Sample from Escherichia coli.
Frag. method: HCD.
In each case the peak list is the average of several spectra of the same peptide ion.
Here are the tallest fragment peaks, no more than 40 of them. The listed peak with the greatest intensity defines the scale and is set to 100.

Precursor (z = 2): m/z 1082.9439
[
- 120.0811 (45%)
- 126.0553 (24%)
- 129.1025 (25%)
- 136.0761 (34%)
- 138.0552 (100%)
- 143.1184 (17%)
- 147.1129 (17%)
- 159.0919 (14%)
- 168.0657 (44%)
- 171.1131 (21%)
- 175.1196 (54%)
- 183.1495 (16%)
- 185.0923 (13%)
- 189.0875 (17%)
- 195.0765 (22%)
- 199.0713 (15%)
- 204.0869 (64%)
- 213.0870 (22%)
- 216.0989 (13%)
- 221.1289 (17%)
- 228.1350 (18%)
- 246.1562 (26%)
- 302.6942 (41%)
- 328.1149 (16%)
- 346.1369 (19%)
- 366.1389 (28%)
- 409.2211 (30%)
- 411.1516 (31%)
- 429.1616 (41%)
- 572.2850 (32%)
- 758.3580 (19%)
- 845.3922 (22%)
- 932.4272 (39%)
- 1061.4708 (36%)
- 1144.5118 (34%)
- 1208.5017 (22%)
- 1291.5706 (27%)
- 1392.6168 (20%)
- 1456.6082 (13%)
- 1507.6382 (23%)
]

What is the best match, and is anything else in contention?
ETDTFDTFM(ox)ESSWYYAR
ID confidence: near certain

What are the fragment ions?
120.0811  imm F
136.0761  imm Y
159.0919  imm W
175.1196  y1
213.0870  b2-H2O
246.1562  y2
328.1149  b3-H2O
409.2211  y3
429.1616  b4-H2O
572.2850  y4
758.3580  y5
845.3922  y6
932.4272  y7
1061.4708  y8
1144.5118  y9-CH4SO
1208.5017  y9
1291.5706  y10-CH4SO
1392.6168  y11-CH4SO
1456.6082  y11
1507.6382  y12-CH4SO

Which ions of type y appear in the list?
y1, y2, y3, y4, y5, y6, y7, y8, y9 and y11.

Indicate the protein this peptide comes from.
Leucine--tRNA ligase (leuS, P07813), residues 486 to 502.

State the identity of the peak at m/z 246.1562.
mz=246.1562; ion=y2; description=the last 2 residues (AR), charge 1+